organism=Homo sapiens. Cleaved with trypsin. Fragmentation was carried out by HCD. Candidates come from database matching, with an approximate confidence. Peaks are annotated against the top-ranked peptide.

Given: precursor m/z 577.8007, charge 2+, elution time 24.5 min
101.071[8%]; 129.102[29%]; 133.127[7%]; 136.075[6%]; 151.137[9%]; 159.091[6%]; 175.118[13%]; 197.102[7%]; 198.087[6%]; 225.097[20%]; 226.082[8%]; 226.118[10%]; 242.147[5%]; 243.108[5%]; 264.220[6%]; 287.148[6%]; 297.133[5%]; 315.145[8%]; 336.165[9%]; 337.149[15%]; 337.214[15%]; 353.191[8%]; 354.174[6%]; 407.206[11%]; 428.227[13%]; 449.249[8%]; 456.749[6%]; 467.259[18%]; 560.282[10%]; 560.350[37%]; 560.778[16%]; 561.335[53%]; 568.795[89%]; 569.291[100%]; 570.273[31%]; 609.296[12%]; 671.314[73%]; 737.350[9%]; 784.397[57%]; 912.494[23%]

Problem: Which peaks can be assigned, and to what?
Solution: {"y1 +R": 175.12, "y3 +TM": 407.21, "y4 +Y": 570.27, "y5 +T": 671.31, "y5²⁺": 336.17, "y6 +L": 784.40, "y7 +K": 912.49, "y7²⁺": 456.75, "b2 +QN": 243.11, "b2-H2O": 225.10, "b2-NH3": 226.08, "b3-H2O": 353.19, "b3-NH3": 354.17, "b4-NH3": 467.26, "a1": 101.07, "prec-H2O²⁺": 568.80, "prec-NH3²⁺": 569.29, "immonium Y": 136.08}

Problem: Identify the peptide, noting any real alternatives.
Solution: QNKLTYTMR, 0.99

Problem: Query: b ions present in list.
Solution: b2.

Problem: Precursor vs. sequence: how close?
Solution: That is an error of -3.9 ppm, since the calculated m/z is 577.8030.

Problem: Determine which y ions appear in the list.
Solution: y1, y3, y4, y5, y6 and y7.

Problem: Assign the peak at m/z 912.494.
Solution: The peak at m/z 912.494 comes from y7, that is, the last 7 residues (KLTYTMR), charge 1+.